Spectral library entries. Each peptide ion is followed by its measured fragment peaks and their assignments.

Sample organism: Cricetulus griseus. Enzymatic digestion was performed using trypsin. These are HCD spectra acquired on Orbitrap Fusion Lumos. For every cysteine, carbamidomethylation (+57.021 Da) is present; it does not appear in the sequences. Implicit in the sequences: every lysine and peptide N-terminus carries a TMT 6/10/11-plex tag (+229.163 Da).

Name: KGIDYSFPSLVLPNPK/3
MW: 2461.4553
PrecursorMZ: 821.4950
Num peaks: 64
120.081 10 F immonium
136.076 5 Y immonium
167.082 7 internal-PS-H2O
175.119 5
178.261 13
185.092 7 internal-PS
212.103 10 internal-PN
230.171 42 cleaved tag
248.181 12
277.163 3
280.166 9 internal-PSL-H2O
298.177 9 internal-PSL
317.203 7
319.210 3
343.255 3
361.220 6
365.274 4
369.251 4
376.277 17 y1
397.245 5 internal-PSLV
402.292 3
430.287 6
436.784 46 b4++
473.329 100 y2
518.317 11 b5++
547.836 9
552.828 13 b6-H2O++
561.833 31 b6++
577.356 8
587.373 12 y3
587.429 7 b1
598.341 6
612.364 4
621.370 20
626.362 9 b7-H2O++
635.367 32 b7++
644.451 4 b2
683.894 8 b8++
684.425 60 y4
712.421 3
713.414 5
718.404 24 b9-H2O++
727.409 25 b9++
729.540 3 a3
740.419 8
757.535 3 b3
769.954 6
774.946 6 b10-H2O++
775.448 7 b10-H2O++ isotope
783.952 5 b10++
797.510 12 y5
812.427 4
839.488 3
872.562 22 b4
938.442 4
1035.626 9 b5
1094.664 5 a6
1104.647 5 b6-H2O
1122.658 16 b6
1241.732 14 a7
1251.716 4 b7-H2O
1269.726 14 b7
1453.812 3 b9
1623.848 4
Confidence: 99%

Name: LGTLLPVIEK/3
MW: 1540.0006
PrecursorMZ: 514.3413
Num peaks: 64
120.081 8
125.107 3
169.133 35 internal-PV-CO
173.150 3
178.256 8
178.262 100
185.165 3
186.112 3
197.128 23 internal-PV
198.795 3
225.160 4
230.170 35 cleaved tag
245.181 3
248.180 4
250.674 3
266.255 3
268.165 28
269.162 9
281.126 3
282.136 9
300.097 9
300.110 26
315.259 4 a1
316.444 3
321.077 3
333.132 6
343.254 8 b1
376.276 35 y1
400.276 9 b2
401.278 16
417.926 3
424.094 3
443.187 3
456.315 3
457.297 6
473.328 10 a3
483.313 7 b3-H2O
486.323 4
487.309 5 y2-H2O
494.298 3
496.303 5
501.324 54 b3
505.318 58 y2
530.837 3
570.381 5
586.413 23 a4
596.396 7 b4-H2O
614.407 90 b4
614.445 6
617.398 5
618.402 70 y3
699.496 11 a5
702.406 3
717.471 19 y4
727.491 61 b5
759.966 3
797.516 4
814.523 16 y5
822.323 3
923.610 7 b7
976.702 3
983.575 3
1140.271 4
1462.505 6
Confidence: 99%